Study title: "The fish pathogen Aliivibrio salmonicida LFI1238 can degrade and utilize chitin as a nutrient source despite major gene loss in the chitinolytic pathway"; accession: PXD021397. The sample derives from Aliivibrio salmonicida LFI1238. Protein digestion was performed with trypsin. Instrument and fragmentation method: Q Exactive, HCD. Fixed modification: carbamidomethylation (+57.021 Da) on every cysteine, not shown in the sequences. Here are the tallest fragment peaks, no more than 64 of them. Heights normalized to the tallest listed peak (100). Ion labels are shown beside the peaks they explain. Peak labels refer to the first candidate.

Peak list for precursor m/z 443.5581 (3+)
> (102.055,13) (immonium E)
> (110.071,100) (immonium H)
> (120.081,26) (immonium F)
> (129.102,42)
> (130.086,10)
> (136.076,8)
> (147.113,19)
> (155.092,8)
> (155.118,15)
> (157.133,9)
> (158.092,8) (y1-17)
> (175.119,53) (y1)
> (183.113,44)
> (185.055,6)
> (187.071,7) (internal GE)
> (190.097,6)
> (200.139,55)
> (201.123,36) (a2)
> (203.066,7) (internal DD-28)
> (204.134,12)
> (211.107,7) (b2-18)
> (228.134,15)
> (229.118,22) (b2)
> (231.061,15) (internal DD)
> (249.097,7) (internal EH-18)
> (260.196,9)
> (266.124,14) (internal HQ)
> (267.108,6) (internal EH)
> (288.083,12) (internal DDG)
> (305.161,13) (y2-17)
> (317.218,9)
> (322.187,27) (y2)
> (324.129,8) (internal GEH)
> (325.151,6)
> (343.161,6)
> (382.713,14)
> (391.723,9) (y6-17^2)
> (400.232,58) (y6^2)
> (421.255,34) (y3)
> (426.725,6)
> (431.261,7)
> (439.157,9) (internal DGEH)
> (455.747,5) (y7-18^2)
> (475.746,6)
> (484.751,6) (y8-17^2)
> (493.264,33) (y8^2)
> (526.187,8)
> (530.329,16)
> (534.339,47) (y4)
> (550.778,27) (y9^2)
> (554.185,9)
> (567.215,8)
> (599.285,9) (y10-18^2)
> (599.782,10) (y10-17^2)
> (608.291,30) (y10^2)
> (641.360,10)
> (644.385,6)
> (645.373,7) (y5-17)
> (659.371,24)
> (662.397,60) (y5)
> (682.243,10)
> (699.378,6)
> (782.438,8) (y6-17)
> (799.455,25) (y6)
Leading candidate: LDDGEHQIVFR (99%)
PTMs: none | Chemical formula: C58H89N17O19 | Calculated mass: 1327.6521 Da | Mass error: +0.3 ppm | Share of listed intensity explained: 65% | Bonds covered: 9 of 10 | Protein: UPF0319 protein VSAL_I2129 (VSAL_I2129, B6EI75) | Residues: 56-66 | Taxon: Aliivibrio salmonicida | Stretches of unproven order: G4-E5